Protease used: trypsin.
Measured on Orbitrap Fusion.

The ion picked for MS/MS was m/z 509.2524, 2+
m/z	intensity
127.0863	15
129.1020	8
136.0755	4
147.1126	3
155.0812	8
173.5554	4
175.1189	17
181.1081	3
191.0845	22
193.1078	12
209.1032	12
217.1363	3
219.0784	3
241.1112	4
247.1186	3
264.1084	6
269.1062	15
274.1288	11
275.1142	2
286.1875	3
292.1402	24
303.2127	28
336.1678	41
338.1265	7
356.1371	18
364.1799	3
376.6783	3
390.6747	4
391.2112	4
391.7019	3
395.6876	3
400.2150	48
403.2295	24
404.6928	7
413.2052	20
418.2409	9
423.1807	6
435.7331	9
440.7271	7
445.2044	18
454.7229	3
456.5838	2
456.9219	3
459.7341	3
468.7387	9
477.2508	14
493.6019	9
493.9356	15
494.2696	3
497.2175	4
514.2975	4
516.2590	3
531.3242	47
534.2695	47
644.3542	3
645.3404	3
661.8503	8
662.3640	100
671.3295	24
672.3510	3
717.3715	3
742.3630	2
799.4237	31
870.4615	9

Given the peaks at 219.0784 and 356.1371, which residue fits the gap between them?
Peak-to-peak difference 137.0587; matches histidine (H), residue mass 137.0589.

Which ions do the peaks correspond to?
662.3640: y5, 400.2150: y6(2+), 531.3242: y4, 799.4237: y6, 303.2127: y2, 292.1402: b3-CH4SO, 191.0845: a2, 356.1371: b3, 269.1062: internal HM, 477.2508: parent-CH4SO(2+), 209.1032: internal AH, 435.7331: y7(2+), 418.2409: y3, 870.4615: y7, 155.0812: b2-CH4SO, 129.1020: y1-H2O, 338.1265: b3-H2O, 423.1807: b4-CH4SO, 241.1112: internal HM-CO, 391.2112: y6-H2O(2+), 497.2175: internal HMID, 514.2975: y4-NH3, 181.1081: internal AH-CO, 147.1126: y1, 644.3542: y5-H2O, 219.0784: b2, 645.3404: y5-NH3, 391.7019: y6-NH3(2+), 516.2590: internal MIDR, 286.1875: y2-NH3

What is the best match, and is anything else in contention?
M(ox)AHMIDRK [0.99]

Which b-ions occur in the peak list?
b2 and b3.